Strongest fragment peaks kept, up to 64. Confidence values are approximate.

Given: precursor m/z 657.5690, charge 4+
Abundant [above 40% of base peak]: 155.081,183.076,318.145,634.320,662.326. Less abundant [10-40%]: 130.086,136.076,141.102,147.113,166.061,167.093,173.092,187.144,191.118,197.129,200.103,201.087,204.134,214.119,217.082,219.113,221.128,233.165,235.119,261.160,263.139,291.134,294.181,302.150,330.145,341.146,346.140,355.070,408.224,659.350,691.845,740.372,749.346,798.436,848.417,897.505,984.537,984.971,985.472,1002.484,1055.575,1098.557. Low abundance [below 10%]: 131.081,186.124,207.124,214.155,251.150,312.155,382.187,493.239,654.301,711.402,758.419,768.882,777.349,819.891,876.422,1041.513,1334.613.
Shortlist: {"(ac)-GTFAQLSELHC(cam)DKLHVDPENFK": "99%"}
PTMs: acetylation on the N-terminus and carbamidomethylation on C11
Elemental formula: C116H175N31O37S
Calculated mass: 2626.2486 Da
Error: -0.6 ppm
Share of listed intensity explained: 30%
Bonds covered: 10 of 21
Residues the ladder does not order: G1-T2, F3-L9, H10-K13, P18-E19
Annotated peaks: 147.11 (y1) | 294.18 (y2) | 408.22 (y3) | 634.32 (y5) | 749.35 (y6) | 848.42 (y7) | 985.47 (y8) | 493.24 (y8 2+) | 1098.56 (y9) | 819.89 (y13 2+) | 201.09 (b2) | 130.09 (y1-NH3) | 183.08 (b2-H2O) | 330.15 (b3-H2O) | 173.09 (a2) | 876.42 (precursor 3+) | 312.16 (int VDP) | 341.15 (int PEN)

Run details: The analysed material came from Homo sapiens. Sample conditions: clinical group: histologically normal; time: fetal; material: heart; extract: SDS-PAGE gel protein fractionation; method: gel fractionation, LTQ Orbitrap Velos; fraction: 23. The peptides come from proteins digested with trypsin. Fragmentation | HCD.